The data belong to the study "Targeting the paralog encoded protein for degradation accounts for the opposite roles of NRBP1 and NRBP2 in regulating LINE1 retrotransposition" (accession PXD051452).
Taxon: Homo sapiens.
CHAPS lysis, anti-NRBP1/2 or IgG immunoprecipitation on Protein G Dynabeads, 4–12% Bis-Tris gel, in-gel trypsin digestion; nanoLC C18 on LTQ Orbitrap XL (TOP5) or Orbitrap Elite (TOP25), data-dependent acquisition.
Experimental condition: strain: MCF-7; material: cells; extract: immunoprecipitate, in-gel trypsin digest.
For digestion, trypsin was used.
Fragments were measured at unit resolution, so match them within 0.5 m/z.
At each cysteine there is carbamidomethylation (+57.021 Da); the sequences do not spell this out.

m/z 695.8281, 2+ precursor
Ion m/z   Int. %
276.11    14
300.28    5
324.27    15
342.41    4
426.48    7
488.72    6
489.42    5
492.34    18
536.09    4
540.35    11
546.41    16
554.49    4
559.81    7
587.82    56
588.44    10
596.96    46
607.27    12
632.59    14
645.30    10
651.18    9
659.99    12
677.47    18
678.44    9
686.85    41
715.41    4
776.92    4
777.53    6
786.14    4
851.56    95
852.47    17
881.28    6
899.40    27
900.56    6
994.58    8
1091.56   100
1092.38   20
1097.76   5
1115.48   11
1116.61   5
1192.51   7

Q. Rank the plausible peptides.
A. TPTPE[+14.0157]PFDSETR
Posterior probability: 90%

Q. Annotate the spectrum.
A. 276.11 [y2], 492.34 [y4], 607.27 [y5], 851.56 [y7], 426.48 [y7²⁺], 994.58 [y8], 1091.56 [y9], 546.41 [y9²⁺], 1192.51 [y10], 596.96 [y10²⁺], 645.30 [y11²⁺], 300.28 [b3], 540.35 [b5], 899.40 [b8], 1115.48 [b10], 488.72 [y8-H2O²⁺], 587.82 [y10-H2O²⁺], 881.28 [b8-H2O], 686.85 [p-H2O²⁺], 852.47 [y7 iso1], 900.56 [b8 iso1], 1092.38 [y9 iso1], 1116.61 [b10 iso1]

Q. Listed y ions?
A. y2, y4, y5, y7, y8, y9, y10 and y11.

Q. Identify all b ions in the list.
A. b3, b5, b8 and b10.